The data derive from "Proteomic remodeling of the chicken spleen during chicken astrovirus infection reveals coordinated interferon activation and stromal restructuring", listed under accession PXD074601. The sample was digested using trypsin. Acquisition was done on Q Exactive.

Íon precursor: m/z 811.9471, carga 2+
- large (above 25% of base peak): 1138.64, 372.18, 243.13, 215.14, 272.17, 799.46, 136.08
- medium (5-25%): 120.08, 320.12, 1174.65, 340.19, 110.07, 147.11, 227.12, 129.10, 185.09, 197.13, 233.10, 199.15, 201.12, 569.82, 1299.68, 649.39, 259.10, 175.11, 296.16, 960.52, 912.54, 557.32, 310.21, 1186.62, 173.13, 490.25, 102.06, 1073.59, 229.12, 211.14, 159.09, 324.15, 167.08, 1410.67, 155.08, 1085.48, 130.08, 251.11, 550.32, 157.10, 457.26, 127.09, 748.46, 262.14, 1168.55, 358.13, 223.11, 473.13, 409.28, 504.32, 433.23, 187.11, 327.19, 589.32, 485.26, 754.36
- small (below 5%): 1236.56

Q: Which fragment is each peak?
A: 262.14 y2, 490.25 y4, 589.32 y5, 799.46 y7, 912.54 y8, 1138.64 y10, 569.82 y10++, 372.18 b3, 485.26 b4, 130.08 y1-NH3, 457.26 a4, 340.19 EIP internal, 409.28 PLVV internal, 550.32 PELPL internal, 649.39 PELPLV internal, 102.06 imm(E)

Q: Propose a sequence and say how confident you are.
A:
* IEEIPELPLVVEDK: almost certain, 99%

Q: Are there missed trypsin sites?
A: Missed sites: 0.

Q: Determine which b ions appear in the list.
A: b3 and b4.

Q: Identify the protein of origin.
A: Ribosomal protein L4 (RPL4, A0A8V0Z4U8), residues 145 to 158 (other genes whose proteins hold it: 2).